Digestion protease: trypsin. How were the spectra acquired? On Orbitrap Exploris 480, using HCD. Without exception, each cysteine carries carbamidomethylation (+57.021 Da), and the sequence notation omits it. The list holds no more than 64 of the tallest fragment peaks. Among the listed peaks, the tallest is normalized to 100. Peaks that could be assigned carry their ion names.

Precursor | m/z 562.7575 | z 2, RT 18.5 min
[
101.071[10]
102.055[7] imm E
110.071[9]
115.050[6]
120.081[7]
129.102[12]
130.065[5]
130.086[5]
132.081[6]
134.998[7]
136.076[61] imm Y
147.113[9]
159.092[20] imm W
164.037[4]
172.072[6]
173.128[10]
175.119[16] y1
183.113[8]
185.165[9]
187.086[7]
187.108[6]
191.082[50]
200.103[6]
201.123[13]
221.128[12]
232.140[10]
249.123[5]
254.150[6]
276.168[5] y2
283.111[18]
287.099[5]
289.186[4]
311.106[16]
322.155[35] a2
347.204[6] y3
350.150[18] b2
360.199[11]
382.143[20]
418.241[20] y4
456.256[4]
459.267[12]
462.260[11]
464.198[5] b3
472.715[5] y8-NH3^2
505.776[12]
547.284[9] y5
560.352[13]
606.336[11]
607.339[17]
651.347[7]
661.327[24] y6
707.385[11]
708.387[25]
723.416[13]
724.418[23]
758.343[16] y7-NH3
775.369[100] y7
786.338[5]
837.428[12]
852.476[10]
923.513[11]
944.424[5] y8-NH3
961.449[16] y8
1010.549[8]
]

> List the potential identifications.
YWNNEAATR (0.99)
Probably mixed in: GGGDETFVQGR (2+), giving b2 (115.05); b3 (172.07); y2 (232.14); b4 (287.10); y3 (360.20); y4 (459.27); y5 (606.34); y6 (707.39)